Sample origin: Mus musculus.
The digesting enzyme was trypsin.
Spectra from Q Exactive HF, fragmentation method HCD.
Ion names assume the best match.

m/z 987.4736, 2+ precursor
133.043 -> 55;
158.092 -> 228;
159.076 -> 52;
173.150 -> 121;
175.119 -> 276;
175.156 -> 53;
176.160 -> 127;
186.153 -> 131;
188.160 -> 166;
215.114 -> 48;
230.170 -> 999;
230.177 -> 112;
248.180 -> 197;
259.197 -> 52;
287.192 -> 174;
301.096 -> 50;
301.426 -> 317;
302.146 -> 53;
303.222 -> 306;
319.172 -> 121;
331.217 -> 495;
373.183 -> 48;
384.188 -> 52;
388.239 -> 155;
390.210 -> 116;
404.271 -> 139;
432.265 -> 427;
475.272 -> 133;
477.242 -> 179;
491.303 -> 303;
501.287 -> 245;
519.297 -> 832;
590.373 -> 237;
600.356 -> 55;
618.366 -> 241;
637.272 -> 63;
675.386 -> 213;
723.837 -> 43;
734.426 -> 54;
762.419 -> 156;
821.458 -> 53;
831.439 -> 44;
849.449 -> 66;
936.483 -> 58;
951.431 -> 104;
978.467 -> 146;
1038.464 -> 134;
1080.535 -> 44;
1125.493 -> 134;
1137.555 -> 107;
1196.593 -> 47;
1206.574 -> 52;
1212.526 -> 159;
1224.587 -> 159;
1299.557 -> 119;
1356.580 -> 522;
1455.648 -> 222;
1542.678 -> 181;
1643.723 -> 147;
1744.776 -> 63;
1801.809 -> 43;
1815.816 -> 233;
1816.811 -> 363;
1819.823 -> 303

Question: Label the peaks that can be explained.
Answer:
175.119,y1
319.172,y3
390.210,y4
477.242,y5
637.272,y6
951.431,y10
1038.464,y11
1125.493,y12
1212.526,y13
1299.557,y14
1356.580,y15
1455.648,y16
1542.678,y17
1643.723,y18
331.217,b1
432.265,b2
519.297,b3
618.366,b4
675.386,b5
762.419,b6
849.449,b7
936.483,b8
1080.535,b10
1137.555,b11
1224.587,b12
158.092,y1-17
215.114,y2-17
302.146,y3-17
373.183,y4-17
501.287,b3-18
600.356,b4-18
831.439,b7-18
1206.574,b12-18
303.222,a1
404.271,a2
491.303,a3
590.373,a4
734.426,a6
821.458,a7
1196.593,a12
978.467,p-18^2+
159.076,internal-SA
133.043,imm. C(cam)
230.170,cleaved tag

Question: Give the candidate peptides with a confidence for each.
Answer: [+229.1629]-TTSVGSSSSGGSLC[+57.0215]SASGR
Confidence: near certain, 99%

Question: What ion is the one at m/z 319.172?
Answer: Peak m/z 319.172 -> y3: the last 3 residues (SGR), charge 1+.